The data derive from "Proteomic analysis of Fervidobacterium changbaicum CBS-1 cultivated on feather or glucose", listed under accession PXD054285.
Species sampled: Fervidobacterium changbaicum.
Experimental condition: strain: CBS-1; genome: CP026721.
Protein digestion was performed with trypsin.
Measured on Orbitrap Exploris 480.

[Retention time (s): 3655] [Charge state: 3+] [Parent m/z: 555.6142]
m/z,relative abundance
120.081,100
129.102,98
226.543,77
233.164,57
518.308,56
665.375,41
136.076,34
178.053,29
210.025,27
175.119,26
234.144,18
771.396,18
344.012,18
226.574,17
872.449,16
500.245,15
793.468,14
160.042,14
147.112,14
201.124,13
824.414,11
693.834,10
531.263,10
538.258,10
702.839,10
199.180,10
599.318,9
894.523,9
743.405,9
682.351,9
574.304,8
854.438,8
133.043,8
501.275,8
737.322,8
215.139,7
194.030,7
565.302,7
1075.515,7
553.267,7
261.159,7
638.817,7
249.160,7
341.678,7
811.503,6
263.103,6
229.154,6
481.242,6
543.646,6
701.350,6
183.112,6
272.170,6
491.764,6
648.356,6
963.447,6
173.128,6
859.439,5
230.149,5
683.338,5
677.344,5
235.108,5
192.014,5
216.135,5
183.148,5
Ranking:
1) FIESLGGHFTDNISK (0.99)
Modified residues: none | Theoretical neutral mass: 1663.8206 Da | Matched intensity: 35% | Cleavages seen: 7 of 14 | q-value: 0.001 | Protein match: DNA ligase (ligA, A0AAE5XD04) | Position in protein: 611-625 | Taxon: Fervidobacterium changbaicum | Observed mass: 1663.821 Da
Marked peaks: 120.08 (immonium F), 129.10 (y1-H2O+), 147.11 (y1+), 216.14 (y2-H2O+), 233.16 (a2+), 234.14 (y2+), 261.16 (b2+), 481.24 (y8++), 538.26 (y10++), 677.34 (y6+), 693.83 (y13-H2O++), 702.84 (y13++), 824.41 (y7+), 1075.52 (y10+)
Probable second peptide in the scan: RLDDVTATKFPVFR (3+), giving 175.12 (y1+), 500.25 (b4+), 518.31 (y4+), 665.38 (y5+), 771.40 (b7+), 793.47 (y6+), 872.45 (b8+), 894.52 (y7+)